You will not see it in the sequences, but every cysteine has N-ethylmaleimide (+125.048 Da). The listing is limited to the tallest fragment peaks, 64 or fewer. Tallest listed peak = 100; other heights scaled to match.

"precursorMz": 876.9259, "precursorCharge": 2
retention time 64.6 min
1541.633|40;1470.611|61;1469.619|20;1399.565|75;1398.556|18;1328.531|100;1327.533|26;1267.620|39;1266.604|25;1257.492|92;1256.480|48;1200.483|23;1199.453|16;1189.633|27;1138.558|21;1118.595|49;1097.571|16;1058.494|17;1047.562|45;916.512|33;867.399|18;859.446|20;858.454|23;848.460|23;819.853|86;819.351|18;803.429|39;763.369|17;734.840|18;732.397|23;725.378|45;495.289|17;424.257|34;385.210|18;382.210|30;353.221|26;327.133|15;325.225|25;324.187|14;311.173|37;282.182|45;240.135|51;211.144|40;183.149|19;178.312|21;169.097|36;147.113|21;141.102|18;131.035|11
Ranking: {"ESSPYAAMLAAQDVATK": 0.99}
Modified residues: none
Formula: C75H121N19O27S
Share of listed intensity explained: 19%
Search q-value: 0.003
Peptide ends: one end was not made by the enzyme
What each peak is:
  147.113 y1
  732.397 y7
  803.429 y8
  916.512 y9
  1047.562 y10
  1118.595 y11
  1189.633 y12
  725.378 y14++
  819.351 b8-H2O

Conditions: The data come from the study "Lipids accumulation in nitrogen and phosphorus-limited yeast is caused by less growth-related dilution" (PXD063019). Species listed for the study: Yarrowia lipolytica and Rhodotorula toruloides. Sample conditions: strain: IFO0880; material: cells; method: label-free data-dependent acquisition, Orbitrap Fusion Lumos. The proteins had been digested by trypsin. For these spectra the fragmentation method was HCD.